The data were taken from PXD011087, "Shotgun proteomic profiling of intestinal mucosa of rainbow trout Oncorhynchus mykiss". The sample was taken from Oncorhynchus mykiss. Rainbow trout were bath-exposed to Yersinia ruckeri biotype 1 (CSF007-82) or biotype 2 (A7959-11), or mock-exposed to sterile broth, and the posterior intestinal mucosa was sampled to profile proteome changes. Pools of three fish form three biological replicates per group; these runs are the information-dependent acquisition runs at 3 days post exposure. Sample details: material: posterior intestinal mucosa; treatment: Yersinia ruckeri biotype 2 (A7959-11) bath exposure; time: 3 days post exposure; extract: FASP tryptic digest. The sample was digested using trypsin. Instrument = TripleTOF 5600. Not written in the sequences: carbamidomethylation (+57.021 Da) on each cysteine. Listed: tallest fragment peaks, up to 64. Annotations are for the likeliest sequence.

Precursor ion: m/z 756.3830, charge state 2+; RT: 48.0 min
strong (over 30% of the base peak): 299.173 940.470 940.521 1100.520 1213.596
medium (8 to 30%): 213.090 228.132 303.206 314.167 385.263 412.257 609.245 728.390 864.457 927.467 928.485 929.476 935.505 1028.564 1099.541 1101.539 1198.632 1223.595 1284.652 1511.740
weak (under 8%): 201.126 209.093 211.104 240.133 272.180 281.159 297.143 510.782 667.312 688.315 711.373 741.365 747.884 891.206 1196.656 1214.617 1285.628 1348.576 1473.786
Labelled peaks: 385.263 -> y3, 940.470 -> y8, 1100.520 -> y9, 1213.596 -> y10, 1284.652 -> y11, 228.132 -> b2, 299.173 -> b3, 412.257 -> b4, 711.373 -> y6-NH3, 211.104 -> b2-NH3, 281.159 -> b3-H2O, 747.884 -> precursor-NH3²⁺
Top hit: NLALCPDNQTPLR
Estimated probability: 0.90
Cleavages seen: 5 of 12 | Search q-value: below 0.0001